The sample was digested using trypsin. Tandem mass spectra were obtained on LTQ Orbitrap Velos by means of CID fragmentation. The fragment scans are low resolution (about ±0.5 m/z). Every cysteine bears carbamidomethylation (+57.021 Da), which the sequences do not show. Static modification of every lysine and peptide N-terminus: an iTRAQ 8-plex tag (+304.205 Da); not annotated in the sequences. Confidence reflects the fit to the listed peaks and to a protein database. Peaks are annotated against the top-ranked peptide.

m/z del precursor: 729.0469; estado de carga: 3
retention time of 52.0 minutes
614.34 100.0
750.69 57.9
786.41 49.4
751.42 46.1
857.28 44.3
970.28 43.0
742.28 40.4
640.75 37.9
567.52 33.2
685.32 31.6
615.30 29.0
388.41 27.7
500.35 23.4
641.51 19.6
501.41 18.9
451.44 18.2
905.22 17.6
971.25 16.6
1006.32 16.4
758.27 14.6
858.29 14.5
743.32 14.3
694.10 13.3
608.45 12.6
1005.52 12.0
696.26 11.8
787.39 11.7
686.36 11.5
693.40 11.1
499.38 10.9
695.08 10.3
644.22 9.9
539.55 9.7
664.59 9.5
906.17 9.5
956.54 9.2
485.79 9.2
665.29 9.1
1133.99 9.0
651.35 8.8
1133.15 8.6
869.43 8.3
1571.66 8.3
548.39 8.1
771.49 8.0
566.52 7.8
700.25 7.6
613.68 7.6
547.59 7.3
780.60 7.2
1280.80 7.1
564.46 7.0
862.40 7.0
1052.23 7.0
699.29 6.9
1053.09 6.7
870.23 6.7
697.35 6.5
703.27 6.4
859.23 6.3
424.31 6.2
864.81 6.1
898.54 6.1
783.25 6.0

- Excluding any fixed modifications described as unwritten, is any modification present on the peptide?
  Yes. Mods: oxidation on M8.

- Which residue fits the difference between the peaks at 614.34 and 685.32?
  The residue mass of alanine (A) is 71.04, which matches the gap of 70.98.

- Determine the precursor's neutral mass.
  In daltons, 2184.119, from (m/z − 1.00728) × 3.

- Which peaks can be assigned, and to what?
  y5	614.34
y6	685.32
y7	742.28
y8	905.22
y9	1052.23
y10(2+)	608.45
y11(2+)	664.59
b2	548.39
b4	758.27
b5	857.28
b6	970.28
b6(2+)	485.79
b7(2+)	567.52
b8(2+)	640.75
b10(2+)	750.69
b11	1571.66
b11(2+)	786.41
b14(2+)	956.54
b15(2+)	1006.32
y5 isotope	615.30
y6 isotope	686.36
y7 isotope	743.32
b5 isotope	858.29
y8 isotope	906.17
b6 isotope	971.25

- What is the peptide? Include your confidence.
  QDPLVLYM(+15.99)YGAPQDVR, 0.99

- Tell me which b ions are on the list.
  b2, b4, b5, b6, b7, b8, b10, b11, b14 and b15.

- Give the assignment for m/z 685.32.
  The peak at m/z 685.32 is y6: the last 6 residues (APQDVR), charge 1+.

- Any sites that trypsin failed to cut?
  No, none.